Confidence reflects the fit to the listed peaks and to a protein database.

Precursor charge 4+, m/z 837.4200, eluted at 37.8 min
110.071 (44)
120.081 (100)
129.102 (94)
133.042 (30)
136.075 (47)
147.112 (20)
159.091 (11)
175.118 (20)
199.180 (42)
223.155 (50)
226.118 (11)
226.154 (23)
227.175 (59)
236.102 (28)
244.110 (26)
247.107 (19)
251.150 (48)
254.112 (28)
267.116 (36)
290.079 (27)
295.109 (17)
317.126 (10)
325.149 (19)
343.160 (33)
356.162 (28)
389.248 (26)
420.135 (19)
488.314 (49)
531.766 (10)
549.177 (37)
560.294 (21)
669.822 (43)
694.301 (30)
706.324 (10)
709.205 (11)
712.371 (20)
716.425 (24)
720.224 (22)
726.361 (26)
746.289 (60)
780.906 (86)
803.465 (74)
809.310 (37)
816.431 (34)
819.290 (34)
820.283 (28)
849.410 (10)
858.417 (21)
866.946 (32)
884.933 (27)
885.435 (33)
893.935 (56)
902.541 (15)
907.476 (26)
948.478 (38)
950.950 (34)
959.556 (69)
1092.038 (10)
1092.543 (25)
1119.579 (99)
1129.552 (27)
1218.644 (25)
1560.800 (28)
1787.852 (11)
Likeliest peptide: M[Oxidation]FKGPEKDIEFIYTAPSSAVC[Carbamidomethyl]GVSLDVGGKK
ID confidence: near certain
Other contenders: nothing close
Modifications: oxidation on M1 and carbamidomethylation on C21; Theoretical neutral mass: 3345.6625 Da; Error: -3.5 ppm; Bonds covered: 17 of 30; Organism: Homo sapiens; Observed mass: 3345.651 Da; Order taken from the database: M1-F2, K3-E6, K7-I9, E10-F11, P16-A19, L25-D26, G28-K30
Labelled peaks:
120.08	immonium F
1119.58	y11
129.10	y1-H2O
780.91	y16++
803.47	y8
959.56	y10
893.94	b15++
488.31	y5
136.08	immonium Y
669.82	b11++
948.48	y19++
267.12	a2
816.43	y17++
885.44	b15-NH3++
343.16	int. APSS
866.95	y18++
133.04	immonium C(cam)
1560.80	y16
884.93	b15-H2O++
389.25	y4
726.36	b12++
1218.64	y12
716.43	y7
858.42	b14++
560.29	y11++
147.11	y1
295.11	b2
902.54	y9
531.77	b9++
849.41	b14-H2O++
706.32	b6
317.13	int. VC[Carbamidomethyl]G

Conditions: The biological source of the sample is Homo sapiens. Sample details: material: urine; clinical group: healthy; extract: protein fraction (ultrafiltration retentate, digested); fraction: fraction 7-9; method: LC-MS/MS, Q Exactive. Peptides were fragmented with HCD.